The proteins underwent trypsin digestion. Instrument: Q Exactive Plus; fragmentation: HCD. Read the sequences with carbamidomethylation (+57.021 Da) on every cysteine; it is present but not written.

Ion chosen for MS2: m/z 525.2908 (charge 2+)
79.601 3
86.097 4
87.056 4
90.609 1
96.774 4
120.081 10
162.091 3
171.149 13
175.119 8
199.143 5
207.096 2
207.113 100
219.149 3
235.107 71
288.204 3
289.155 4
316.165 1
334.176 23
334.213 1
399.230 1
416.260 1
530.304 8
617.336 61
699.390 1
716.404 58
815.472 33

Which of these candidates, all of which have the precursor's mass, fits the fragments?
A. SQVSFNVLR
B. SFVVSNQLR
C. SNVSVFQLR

It's B: SFVVSNQLR. b and y ion matches: 2 for A, 9 for B and 3 for C.

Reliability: 0.99
Matched peaks: 86.097 immonium L/I | 87.056 immonium N | 120.081 immonium F | 171.149 internal VV-CO | 175.119 y1 | 199.143 internal VV | 207.113 a2 | 235.107 b2 | 288.204 y2 | 316.165 b3-H2O | 334.176 b3 | 399.230 y3-NH3 | 416.260 y3 | 530.304 y4 | 617.336 y5 | 716.404 y6 | 815.472 y7